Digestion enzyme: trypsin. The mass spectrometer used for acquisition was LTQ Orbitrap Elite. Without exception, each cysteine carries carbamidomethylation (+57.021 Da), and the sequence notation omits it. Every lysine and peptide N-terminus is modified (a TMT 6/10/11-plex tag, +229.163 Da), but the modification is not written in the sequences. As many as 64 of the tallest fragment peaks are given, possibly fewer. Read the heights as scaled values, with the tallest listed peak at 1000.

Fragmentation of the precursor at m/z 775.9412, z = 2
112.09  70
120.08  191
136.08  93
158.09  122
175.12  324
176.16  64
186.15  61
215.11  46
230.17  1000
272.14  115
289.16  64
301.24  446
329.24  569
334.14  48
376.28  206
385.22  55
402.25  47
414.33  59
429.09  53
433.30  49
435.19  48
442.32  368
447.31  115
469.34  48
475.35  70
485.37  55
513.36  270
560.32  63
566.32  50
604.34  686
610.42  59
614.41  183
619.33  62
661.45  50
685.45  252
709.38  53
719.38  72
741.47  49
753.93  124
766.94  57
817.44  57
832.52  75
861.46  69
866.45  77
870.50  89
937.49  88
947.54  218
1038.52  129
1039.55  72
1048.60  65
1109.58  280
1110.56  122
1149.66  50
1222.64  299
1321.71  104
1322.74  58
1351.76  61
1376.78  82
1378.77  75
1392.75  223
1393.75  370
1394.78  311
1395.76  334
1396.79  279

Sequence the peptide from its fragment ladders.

A neutral mass of 1549.868 Da follows from the precursor at m/z 775.9412 with charge 2+.

Beginning at water plus a proton (19.018), read the y ions from the C-terminus:
y1 175.12: +156.10 = R
y ion 289.16: +114.04 = possibly N, or G + G
y ion 402.25: +113.09 = L/I
y ion 604.34: +202.09 = a gap that could be A + M, or T + T
y ion 719.38: +115.04 = D
y ion 866.45: +147.07 = F
y ion 1038.52: +172.07 = a gap that could be A + T
y ion 1222.64: +184.12 = a gap that could be A + L/I
Step from the final y ion to the whole peptide (MH+): 328.24 = V with the terminal +229.16

b ladder (N-terminus first), start = proton (1.007):
b1 329.24: +328.23 = V with the terminal +229.16
b2 442.32: +113.08 = L/I
b3 513.36: +71.04 = A
b4 614.41: +101.05 = T
b5 685.45: +71.04 = A
b6 832.52: +147.07 = F
b7 947.54: +115.02 = D
b8 1048.60: +101.06 = T
b ion 1376.78: +328.18 = a gap, not read here
Step from the last b ion to MH+ less water: 156.08 = R

b 1048.60 plus y 402.25 differs from the neutral mass plus two protons by 101.03 = T

That gives VLATAFDTTL[114.04]R; these steps do not settle the rest. I and L are not distinguished.

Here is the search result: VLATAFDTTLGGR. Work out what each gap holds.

Gap 114.04 -> GG (114.043)
The peptide's calculated mass is 1549.867 Da.

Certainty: near certain, 99%
Interpreted peaks:
  112.09 imm(R-NH3)
  120.08 imm(F)
  158.09 y1-NH3
  175.12 y1
  215.11 y2-NH3
  230.17 intact tag
  272.14 y3-NH3
  289.16 y3
  301.24 a1
  329.24 b1
  334.14 int(AFD)
  385.22 y4-NH3
  402.25 y4
  414.33 a2
  435.19 int(TAFD)
  442.32 b2
  485.37 a3
  513.36 b3
  604.34 y6
  614.41 b4
  685.45 b5
  719.38 y7
  766.94 p-H2O++
  832.52 b6
  866.45 y8
  947.54 b7
  1038.52 y10
  1048.60 b8
  1222.64 y12
  1376.78 b12